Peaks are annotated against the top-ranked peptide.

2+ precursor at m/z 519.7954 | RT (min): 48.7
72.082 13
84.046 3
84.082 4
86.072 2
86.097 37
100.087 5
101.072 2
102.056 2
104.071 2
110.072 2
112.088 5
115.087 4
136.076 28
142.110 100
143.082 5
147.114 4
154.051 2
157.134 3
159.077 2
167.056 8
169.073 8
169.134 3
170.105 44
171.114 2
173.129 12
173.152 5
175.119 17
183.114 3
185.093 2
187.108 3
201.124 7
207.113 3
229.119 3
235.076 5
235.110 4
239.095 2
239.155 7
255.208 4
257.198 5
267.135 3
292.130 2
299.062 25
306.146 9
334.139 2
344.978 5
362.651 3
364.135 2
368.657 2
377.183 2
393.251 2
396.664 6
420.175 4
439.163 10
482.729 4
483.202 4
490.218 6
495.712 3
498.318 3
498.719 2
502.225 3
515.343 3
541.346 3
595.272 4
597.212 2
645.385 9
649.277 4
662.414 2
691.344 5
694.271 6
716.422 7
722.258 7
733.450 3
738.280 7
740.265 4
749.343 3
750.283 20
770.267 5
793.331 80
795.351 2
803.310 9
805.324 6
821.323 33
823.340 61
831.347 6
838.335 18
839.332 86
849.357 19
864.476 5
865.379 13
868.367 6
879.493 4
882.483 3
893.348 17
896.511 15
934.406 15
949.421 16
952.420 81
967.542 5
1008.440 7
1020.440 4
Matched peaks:
86.10,imm L/I
136.08,imm Y
175.12,y1
896.51,y7
306.15,b3
645.39,y5-NH3
716.42,y6-NH3
112.09,imm R-NH3
143.08,b2
967.54,y8
864.48,b8
115.09,a2
879.49,y7-NH3
498.32,y4-NH3
733.45,y6
515.34,y4
662.41,y5
377.18,b4
Likeliest peptide: AAYAFAIRR
P(correct): 0.90
Mods: none
Molecular formula: C48H75N15O11
Mass error: -0.8 ppm
Explained intensity: 15%
Precursor neutral mass: 1037.576 Da
Stretches of unproven order: A6-R8

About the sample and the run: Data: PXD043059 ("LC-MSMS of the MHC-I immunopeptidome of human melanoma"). Source species: Homo sapiens. Sample details: extract: MHC class I immunoprecipitated peptides. Note that the peptides were measured with no protease digestion. Spectrometer: orbitrap.